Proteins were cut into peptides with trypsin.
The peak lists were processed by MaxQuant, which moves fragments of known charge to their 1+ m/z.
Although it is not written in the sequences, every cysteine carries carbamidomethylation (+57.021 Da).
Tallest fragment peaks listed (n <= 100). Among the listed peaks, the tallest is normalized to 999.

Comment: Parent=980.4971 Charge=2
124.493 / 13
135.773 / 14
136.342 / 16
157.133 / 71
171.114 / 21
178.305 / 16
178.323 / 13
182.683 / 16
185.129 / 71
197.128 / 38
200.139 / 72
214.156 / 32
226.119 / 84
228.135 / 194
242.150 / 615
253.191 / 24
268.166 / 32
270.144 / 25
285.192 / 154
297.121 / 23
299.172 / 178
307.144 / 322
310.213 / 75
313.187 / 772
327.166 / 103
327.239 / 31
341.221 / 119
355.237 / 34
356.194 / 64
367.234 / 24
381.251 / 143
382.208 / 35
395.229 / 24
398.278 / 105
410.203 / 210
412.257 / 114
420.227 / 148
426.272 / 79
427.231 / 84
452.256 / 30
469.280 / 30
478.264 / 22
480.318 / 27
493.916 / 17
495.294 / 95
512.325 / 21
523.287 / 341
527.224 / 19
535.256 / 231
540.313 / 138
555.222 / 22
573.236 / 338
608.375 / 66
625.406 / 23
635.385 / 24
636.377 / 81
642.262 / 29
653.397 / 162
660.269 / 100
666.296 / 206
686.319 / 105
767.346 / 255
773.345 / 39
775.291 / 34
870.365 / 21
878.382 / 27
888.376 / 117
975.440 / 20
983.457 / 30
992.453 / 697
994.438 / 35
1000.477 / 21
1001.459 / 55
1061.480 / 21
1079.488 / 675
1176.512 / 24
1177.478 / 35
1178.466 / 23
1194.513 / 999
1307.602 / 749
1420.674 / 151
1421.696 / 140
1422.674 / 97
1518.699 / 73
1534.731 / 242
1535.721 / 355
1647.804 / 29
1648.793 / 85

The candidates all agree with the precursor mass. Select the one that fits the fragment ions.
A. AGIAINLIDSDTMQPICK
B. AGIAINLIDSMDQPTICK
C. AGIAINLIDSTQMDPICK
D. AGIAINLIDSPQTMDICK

Answer: D, AGIAINLIDSPQTMDICK. In terms of matched b and y ions, the counts are 14 for A, 14 for B, 14 for C and 17 for D.

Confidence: 99%
Fragment matches:
mz,ion
157.133,internal IA-CO
171.114,internal GI
185.129,internal IA
200.139,internal IN-CO
214.156,a3
226.119,internal PQ
228.135,internal IN
242.150,b3
285.192,a4
299.172,internal AIN
307.144,y2
313.187,b4
327.166,internal PQT
341.221,internal INL
355.237,internal GIAI
398.278,a5
412.257,internal IAIN
420.227,y3
426.272,b5
523.287,b6-NH3
535.256,y4
540.313,b6
573.236,internal PQTMD
625.406,a7
635.385,b7-H2O
636.377,b7-NH3
653.397,b7
666.296,y5
686.319,internal PQTMDI
767.346,y6
878.382,y7-NH3
975.440,y8-NH3
992.453,y8
1061.480,y9-H2O
1079.488,y9
1176.512,y10-H2O
1177.478,y10-NH3
1194.513,y10
1307.602,y11
1420.674,y12
1534.731,y13
1647.804,y14